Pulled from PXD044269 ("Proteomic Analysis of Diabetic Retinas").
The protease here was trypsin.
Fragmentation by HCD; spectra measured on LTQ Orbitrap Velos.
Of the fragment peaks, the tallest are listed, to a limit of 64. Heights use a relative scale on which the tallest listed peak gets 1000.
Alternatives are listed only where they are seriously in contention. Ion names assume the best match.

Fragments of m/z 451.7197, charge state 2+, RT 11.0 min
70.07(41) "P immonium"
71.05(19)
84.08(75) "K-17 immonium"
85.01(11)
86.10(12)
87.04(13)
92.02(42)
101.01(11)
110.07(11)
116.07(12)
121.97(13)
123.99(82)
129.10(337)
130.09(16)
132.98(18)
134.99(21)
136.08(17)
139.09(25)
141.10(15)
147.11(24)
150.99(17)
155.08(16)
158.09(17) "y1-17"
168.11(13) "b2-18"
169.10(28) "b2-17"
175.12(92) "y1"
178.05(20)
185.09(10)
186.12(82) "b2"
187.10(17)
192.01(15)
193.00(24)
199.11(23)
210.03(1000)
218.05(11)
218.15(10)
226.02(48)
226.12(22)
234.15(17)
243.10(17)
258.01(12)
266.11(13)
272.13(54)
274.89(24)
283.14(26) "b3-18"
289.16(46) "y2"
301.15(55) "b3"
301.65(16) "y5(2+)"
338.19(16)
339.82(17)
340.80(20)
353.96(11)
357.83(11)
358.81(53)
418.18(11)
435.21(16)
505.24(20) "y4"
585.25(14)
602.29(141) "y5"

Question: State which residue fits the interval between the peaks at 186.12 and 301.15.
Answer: That is a gap of 115.03, so it matches aspartate (D) (residue mass 115.03).

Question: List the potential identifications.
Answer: GKDPSENR
How sure: 98%
Competing matches: -

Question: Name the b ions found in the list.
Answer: b2 and b3.

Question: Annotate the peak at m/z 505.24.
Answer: Assignment for m/z 505.24: y4, i.e. the last 4 residues (SENR), charge 1+.

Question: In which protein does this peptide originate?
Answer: Band 4.1-like protein 2 (Epb41l2, O70318), residues 64 to 71.

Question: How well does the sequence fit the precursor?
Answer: Calculated m/z 451.7200 implies an error of -0.6 ppm.